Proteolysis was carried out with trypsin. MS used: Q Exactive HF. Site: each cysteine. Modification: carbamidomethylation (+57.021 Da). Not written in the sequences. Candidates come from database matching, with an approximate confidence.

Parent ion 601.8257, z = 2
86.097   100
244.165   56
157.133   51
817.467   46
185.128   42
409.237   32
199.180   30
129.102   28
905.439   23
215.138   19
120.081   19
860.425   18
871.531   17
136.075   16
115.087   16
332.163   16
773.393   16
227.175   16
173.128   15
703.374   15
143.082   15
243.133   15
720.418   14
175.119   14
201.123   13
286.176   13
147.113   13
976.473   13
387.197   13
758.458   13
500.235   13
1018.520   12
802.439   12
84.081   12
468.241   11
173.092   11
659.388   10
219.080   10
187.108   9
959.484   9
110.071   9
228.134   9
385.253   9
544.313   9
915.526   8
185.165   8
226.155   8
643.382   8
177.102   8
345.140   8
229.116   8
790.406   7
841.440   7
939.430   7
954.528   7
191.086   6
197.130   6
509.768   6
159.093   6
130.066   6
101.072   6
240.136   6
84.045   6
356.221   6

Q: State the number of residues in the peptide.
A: 11 residues.

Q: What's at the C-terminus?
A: Lysine (K)

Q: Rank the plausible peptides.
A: ALLDM[+15.9949]VNSVPK [near certain]

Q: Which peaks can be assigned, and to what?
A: y1 147.113; y2 244.165; y5 544.313; y6 643.382; y7 790.406; y8 905.439; y9 1018.520; y9^2 509.768; b2 185.128; b7 773.393; b8 860.425; b9 959.484; y1-H2O 129.102; y2-H2O 226.155; y7-NH3^2 387.197; y8-CH4SO 841.440; y9-CH4SO 954.528; a2 157.133; Imm-K-NH3 84.081; Imm-L/I 86.097
Likely also present: AASDIAMTDLPPTHPIR/3 at m/z 602.64, with b2 143.082; y1 175.119; b4 345.140; y3 385.253; y6 720.418; y7 817.467